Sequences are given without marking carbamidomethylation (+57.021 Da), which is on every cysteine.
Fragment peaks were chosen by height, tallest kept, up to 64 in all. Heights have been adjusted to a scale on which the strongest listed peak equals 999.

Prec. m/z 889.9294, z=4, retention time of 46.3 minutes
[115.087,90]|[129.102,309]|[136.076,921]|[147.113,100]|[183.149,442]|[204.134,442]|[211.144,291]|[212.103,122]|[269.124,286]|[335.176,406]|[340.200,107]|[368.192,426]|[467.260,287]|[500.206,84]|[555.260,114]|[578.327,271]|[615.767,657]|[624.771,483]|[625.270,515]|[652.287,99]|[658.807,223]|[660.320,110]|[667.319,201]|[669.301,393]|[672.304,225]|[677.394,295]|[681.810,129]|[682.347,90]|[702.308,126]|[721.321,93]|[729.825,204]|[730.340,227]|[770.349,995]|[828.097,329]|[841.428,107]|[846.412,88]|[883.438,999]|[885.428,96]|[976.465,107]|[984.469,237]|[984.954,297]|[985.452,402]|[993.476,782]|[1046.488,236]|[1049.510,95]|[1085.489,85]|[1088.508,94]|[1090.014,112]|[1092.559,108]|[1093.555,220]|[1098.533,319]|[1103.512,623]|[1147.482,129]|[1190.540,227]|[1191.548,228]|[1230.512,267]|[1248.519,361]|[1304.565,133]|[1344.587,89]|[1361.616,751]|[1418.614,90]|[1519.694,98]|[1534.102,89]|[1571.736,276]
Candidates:
- SGENQSVDKSDTIPIPNGVVTNNSGYITNGYMGK (prob. 99%)
Modified residues: none
Formula: C150H238N42O56S
Monoisotopic mass: 3555.6788 Da
Share of listed intensity explained: 84%
Bond coverage: 18 of 33
Measured neutral mass: 3555.688 Da
Order taken from the database: S1-V7, D8-D11, P16-V20, G30-Y31
Identified fragments: 147.113 [y(1)] | 204.134 [y(2)] | 335.176 [y(3)] | 555.260 [y(5)] | 669.301 [y(6)] | 770.349 [y(7)] | 883.438 [y(8)] | 1046.488 [y(9)] | 1103.512 [y(10)] | 1190.540 [y(11)] | 1418.614 [y(13)] | 1519.694 [y(14)] | 993.476 [y(19)^2] | 1098.533 [y(21)^2] | 702.308 [b(7)] | 1147.482 [b(11)] | 1248.519 [b(12)] | 624.771 [b(12)^2] | 1361.616 [b(13)] | 729.825 [b(14)^2] | 1571.736 [b(15)] | 129.102 [y(1)-H2O] | 652.287 [y(6)-NH3] | 1085.489 [y(10)-H2O] | 984.469 [y(19)-H2O^2] | 984.954 [y(19)-NH3^2] | 1090.014 [y(21)-NH3^2] | 1230.512 [b(12)-H2O] | 615.767 [b(12)-H2O^2] | 1344.587 [b(13)-NH3] | 672.304 [b(13)-H2O^2] | 721.321 [b(14)-NH3^2] | 885.428 [precursor-H2O^4] | 183.149 [internal IP-CO] | 211.144 [internal IP] | 212.103 [internal PN] | 269.124 [internal PNG] | 368.192 [internal PNGV] | 467.260 [internal PNGVV] | 578.327 [internal PIPNGV] | 136.076 [immonium Y] | 625.270 [b(12)^2 M+1] | 985.452 [y(19)-NH3^2 M+1] | 1191.548 [y(11) M+1]

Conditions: organism=Homo sapiens. Sample details: strain: HEK293T; medium: DMEM with 10% fetal calf serum and 2 mM glutamine; method: Q Exactive, HCD, label-free. Protease used: trypsin. Fragmented by HCD.